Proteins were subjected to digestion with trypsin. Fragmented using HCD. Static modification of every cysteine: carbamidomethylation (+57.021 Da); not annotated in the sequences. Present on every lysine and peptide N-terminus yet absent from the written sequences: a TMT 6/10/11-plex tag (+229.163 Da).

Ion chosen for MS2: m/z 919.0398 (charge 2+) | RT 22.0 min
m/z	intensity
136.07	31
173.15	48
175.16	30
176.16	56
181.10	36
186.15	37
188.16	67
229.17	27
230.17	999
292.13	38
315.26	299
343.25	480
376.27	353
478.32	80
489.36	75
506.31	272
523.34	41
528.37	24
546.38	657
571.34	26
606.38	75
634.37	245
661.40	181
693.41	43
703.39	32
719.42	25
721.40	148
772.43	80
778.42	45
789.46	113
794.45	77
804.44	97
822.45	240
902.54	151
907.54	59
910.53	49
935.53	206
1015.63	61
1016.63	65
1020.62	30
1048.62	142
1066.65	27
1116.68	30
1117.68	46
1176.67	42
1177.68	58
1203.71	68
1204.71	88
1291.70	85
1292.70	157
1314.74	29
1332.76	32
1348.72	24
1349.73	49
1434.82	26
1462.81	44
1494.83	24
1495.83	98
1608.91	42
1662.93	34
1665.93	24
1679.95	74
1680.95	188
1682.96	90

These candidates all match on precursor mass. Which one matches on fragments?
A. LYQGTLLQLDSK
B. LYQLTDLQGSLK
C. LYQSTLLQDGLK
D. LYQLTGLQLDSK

Answer: C, LYQSTLLQDGLK. Matches among the b and y ions: 6 for A, 8 for B, 20 for C and 6 for D.

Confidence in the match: very strong, 99%
Peak annotations:
* 230.17 = tag ion
* 546.38 = y3
* 343.25 = b1
* 376.27 = y1
* 315.26 = a1
* 506.31 = b2
* 634.37 = b3
* 822.45 = b5
* 935.53 = b6
* 661.40 = y4
* 902.54 = y6
* 721.40 = b4
* 1048.62 = b7
* 789.46 = y5
* 804.44 = b5-H2O
* 1204.71 = y9 13C
* 1291.70 = b9
* 772.43 = y5-NH3
* 478.32 = a2
* 794.45 = a5
* 606.38 = a3
* 489.36 = y2
* 1203.71 = y9
* 1016.63 = y7 13C
* 1015.63 = y7
* 907.54 = a6
* 1177.68 = b8 13C
* 910.53 = parent-NH3 2+
* 693.41 = a4
* 1176.67 = b8
* 292.13 = internal YQ
* 703.39 = b4-H2O
* 136.07 = imm. Y
* 1020.62 = a7
* 1116.68 = y8
* 1314.74 = y10-NH3
* 1348.72 = b10
* 528.37 = y3-H2O
* 1494.83 = y11